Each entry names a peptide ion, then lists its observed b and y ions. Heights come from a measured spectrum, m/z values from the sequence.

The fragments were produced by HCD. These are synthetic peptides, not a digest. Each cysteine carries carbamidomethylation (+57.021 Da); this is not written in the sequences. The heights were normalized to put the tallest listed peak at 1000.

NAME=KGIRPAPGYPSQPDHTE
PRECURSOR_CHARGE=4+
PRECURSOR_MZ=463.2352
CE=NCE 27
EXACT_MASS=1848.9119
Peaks
{148.060, 40} = y1+, {249.108, 20} = y2+, {299.627, 150} = y5++, {346.535, 10} = b10+++, {375.545, 60} = b11+++, {386.167, 60} = y3+, {389.240, 90} = b8++, {455.699, 20} = y8++
{470.772, 1000} = b9++, {501.194, 30} = y4+, {519.298, 60} = b10++, {562.814, 160} = b11++, {598.247, 450} = y5+, {623.399, 10} = b6+, {626.844, 30} = b12++, {726.305, 10} = y6+
{777.473, 30} = b8+, {813.337, 10} = y7+, {940.536, 40} = b9+

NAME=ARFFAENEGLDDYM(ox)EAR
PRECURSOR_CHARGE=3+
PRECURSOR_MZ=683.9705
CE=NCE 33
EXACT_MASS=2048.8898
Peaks
{175.119, 210} = y1+, {228.146, 110} = b2+, {246.156, 380} = y2+, {297.163, 10} = b5++, {343.152, 70} = y5++, {361.685, 20} = b6++, {375.199, 270} = y3+, {418.706, 30} = b7++
{483.227, 120} = b8++, {511.738, 20} = b9++, {514.721, 10} = y8++, {522.234, 170} = y4+, {522.282, 170} = b4+, {593.319, 470} = b5+, {685.297, 360} = y5+, {722.362, 740} = b6+
{800.324, 350} = y6+, {836.405, 590} = b7+, {915.351, 810} = y7+, {965.448, 280} = b8+, {1022.469, 1000} = b9+, {1028.435, 100} = y8+, {1085.457, 200} = y9+, {1135.553, 40} = b10+
{1214.499, 20} = y10+, {1250.580, 40} = b11+, {1365.607, 50} = b12+

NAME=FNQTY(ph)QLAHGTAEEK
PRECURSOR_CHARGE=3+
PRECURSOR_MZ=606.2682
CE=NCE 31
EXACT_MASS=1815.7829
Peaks
{147.113, 450} = y1+, {262.119, 540} = b2+, {276.155, 460} = y2+, {386.185, 280} = y7++, {390.177, 140} = b3+, {405.198, 50} = y3+, {421.704, 120} = y8++, {476.235, 160} = y4+
{478.246, 130} = y9++, {491.225, 30} = b4+, {542.275, 100} = y10++, {577.283, 120} = y5+, {634.304, 740} = y6+, {663.790, 580} = y11++, {714.314, 1000} = y12++, {771.363, 710} = y7+
{778.343, 170} = y13++, {835.365, 360} = y14++, {842.400, 470} = y8+, {862.313, 30} = b6+, {955.484, 250} = y9+, {1083.543, 90} = y10+, {1326.573, 40} = y11+

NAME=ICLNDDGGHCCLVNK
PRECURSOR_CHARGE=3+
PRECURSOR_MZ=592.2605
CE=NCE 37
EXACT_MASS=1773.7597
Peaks
{147.113, 640} = y1+, {261.156, 1000} = y2+, {274.122, 830} = b2+, {360.224, 240} = y3+, {473.308, 70} = y4+, {522.739, 60} = y9++, {580.253, 120} = y10++, {633.339, 110} = y5+
{637.766, 90} = y11++, {694.788, 120} = y12++, {751.330, 110} = y13++, {793.370, 250} = y6+, {930.428, 120} = y7+, {1044.471, 130} = y9+, {1142.435, 110} = b10+, {1159.498, 110} = y10+
{1274.525, 140} = y11+, {1302.466, 50} = b11+, {1388.568, 130} = y12+